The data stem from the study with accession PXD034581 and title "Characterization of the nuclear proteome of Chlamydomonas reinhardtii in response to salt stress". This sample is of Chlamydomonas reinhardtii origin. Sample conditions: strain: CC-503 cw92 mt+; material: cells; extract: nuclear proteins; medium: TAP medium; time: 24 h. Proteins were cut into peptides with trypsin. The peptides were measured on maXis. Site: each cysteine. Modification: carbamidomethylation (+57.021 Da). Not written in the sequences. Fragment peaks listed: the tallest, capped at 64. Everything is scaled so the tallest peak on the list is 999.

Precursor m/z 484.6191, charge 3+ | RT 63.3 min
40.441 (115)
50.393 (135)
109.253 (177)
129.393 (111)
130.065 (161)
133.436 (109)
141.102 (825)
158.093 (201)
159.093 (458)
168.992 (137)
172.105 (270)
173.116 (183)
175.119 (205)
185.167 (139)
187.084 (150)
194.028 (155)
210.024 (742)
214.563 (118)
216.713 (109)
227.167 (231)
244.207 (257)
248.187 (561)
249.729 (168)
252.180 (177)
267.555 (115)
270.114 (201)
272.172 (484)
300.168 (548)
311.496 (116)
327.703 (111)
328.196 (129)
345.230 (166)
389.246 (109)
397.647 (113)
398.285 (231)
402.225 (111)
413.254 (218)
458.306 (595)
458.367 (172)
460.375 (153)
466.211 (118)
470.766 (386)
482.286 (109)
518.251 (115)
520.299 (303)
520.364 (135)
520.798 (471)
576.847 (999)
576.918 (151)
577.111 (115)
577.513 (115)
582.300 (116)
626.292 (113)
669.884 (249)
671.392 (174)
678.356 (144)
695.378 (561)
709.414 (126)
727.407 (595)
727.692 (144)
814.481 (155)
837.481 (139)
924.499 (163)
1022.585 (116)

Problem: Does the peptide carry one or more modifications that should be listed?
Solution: Modifications to report: none.

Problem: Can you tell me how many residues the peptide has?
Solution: 13 amino acid residues.

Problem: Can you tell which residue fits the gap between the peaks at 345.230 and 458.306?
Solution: Delta = 113.076; match: leucine or isoleucine (L/I) (residue mass 113.084).

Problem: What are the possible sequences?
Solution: LWLVGRPGDLGLR [firm, 99%]

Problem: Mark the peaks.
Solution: y1-NH3 158.093, imm(W) 159.093, y3²⁺ 173.116, y1 175.119, a2 272.172, b2 300.168, y3-NH3 328.196, y3 345.230, b3 413.254, y4 458.306, y9²⁺ 470.766, y10²⁺ 520.299, y11²⁺ 576.847, y12²⁺ 669.884, y7 727.407, y10-NH3 1022.585